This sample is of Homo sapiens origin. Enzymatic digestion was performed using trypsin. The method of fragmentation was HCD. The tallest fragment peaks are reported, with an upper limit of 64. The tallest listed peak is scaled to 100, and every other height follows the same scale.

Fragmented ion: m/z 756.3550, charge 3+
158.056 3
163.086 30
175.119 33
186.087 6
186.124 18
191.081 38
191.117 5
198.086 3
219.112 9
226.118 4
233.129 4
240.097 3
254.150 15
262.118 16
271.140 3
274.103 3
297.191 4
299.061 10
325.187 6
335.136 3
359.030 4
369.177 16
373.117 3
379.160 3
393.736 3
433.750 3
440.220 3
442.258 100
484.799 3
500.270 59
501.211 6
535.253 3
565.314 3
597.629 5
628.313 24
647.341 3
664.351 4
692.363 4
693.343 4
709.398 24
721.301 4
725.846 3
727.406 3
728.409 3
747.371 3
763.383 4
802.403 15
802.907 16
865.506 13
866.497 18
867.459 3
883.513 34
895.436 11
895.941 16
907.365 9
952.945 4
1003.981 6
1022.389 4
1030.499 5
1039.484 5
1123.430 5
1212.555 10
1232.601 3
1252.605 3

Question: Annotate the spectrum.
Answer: y1 +R 175.119, y6++ 393.736, y7 +P 883.513, y7++ 442.258, y10++ +PC[Carbamidomethyl]D 628.313, y11++ +K 692.363, y13++ +GY 802.403, y15++ +GE 895.436, y16++ +D 952.945, b1 +[Carbamyl]-F 191.081, b2 +A 262.118, y7-H2O 865.506, y7-NH3++ 433.750, a1 163.086, internal-PQ 226.118, internal-TDG 274.103, internal-PQV 325.187, internal-PC[Carbamidomethyl]D 373.117, internal-KPC[Carbamidomethyl]D 501.211, internal-PQVIRD 709.398, y13++ iso1 802.907, y15++ iso1 895.941

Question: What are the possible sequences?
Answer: [Carbamyl]-FATDGEGYKPC[Carbamidomethyl]DPQVIRDR [confident]